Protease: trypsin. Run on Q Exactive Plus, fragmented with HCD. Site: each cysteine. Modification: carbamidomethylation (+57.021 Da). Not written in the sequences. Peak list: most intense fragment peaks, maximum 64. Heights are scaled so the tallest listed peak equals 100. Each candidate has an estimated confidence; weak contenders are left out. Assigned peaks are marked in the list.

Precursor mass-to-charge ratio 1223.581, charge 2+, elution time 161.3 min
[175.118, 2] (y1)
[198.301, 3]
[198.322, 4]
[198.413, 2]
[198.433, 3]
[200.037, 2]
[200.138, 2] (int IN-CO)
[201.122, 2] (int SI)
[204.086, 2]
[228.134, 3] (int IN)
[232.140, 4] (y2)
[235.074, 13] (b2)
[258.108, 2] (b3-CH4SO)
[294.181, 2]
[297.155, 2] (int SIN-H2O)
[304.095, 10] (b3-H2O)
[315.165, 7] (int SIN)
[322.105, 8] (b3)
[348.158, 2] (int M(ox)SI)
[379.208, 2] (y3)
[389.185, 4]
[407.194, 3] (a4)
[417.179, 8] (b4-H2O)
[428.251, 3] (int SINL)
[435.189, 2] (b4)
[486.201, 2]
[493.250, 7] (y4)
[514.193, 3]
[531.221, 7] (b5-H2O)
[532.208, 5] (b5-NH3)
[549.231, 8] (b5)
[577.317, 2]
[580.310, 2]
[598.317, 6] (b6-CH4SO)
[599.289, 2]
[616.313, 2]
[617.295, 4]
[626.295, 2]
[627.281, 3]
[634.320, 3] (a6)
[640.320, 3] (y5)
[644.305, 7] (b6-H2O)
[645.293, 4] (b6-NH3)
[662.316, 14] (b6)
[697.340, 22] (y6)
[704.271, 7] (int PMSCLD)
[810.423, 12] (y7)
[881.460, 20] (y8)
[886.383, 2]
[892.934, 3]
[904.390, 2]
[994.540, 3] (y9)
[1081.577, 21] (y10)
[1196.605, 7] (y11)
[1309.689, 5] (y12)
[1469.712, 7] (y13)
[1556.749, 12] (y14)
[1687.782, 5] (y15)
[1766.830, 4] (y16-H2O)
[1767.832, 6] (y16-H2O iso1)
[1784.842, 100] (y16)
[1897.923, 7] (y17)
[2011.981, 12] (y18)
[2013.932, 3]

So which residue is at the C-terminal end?
Arginine (R).

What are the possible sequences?
SM(ox)SINLPMSCLDSIALGFNFGR (confident)

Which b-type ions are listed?
b2, b3, b4, b5 and b6.

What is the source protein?
Microtubule-associated protein 2 (Map2, P20357), residues 700 to 721.